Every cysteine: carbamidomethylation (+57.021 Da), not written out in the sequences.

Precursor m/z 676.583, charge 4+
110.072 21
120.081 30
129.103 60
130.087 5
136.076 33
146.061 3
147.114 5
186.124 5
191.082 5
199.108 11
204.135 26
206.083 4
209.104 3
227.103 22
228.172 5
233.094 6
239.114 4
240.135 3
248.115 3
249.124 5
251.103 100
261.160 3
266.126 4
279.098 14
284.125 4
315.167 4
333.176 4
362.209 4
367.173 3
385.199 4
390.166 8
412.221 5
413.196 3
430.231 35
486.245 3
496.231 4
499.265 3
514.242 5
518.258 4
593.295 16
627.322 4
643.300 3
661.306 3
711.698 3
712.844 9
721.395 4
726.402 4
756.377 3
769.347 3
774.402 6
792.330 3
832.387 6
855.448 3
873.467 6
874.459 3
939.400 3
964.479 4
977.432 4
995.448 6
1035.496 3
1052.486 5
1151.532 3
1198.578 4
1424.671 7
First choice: DYFGAHTFLVKPEYANEKYPEGK (99%)
PTMs: none; Formula: C127H179N29O37; Theoretical neutral mass: 2702.3017 Da; Intensity explained: 84%; Bonds covered: 15 of 22; From protein: 6-phosphogluconate dehydrogenase, decarboxylating (ppm-2, Q7SFZ4); Location: 450-472; Neutral mass: 2702.303 Da; Order not shown by the fragments: D1-Y2, F3-T7, P12-E13, N16-E17
Peak labels: 110.072 (H immonium) | 120.081 (F immonium) | 129.103 (y1-H2O) | 130.087 (y1-NH3) | 136.076 (Y immonium) | 147.114 (y1) | 186.124 (y2-H2O) | 199.108 (int. PE-CO) | 204.135 (y2) | 209.104 (int. AH) | 227.103 (int. PE) | 228.172 (int. VK) | 239.114 (int. HT) | 249.124 (int. TF) | 251.103 (a2) | 261.160 (int. FL) | 266.126 (int. GAH) | 279.098 (b2) | 284.125 (int. PEG) | 315.167 (y3-H2O) | 333.176 (y3) | 362.209 (int. TFL) | 367.173 (int. GAHT) | 390.166 (int. PEY) | 412.221 (y4-H2O) | 413.196 (y4-NH3) | 430.231 (y4) | 499.265 (int. HTFL) | 518.258 (y9^2+) | 593.295 (y5) | 712.844 (y12^2+) | 721.395 (y6) | 792.330 (b7) | 874.459 (y15-NH3^2+) | 939.400 (b8) | 964.479 (y8) | 1035.496 (y9) | 1052.486 (b9) | 1151.532 (b10) | 1198.578 (y10) | 1424.671 (y12)

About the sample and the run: Sample source (organism): Neurospora crassa. The sample: strain: FGSC 2489; genotype: wild type; medium: Vogel's salts, pre-grown on 2% sucrose; treatment: D-xylose; dose: 2 mM; time: 2 minute. Enzyme used for proteolysis: trypsin. Source instrument: Q Exactive.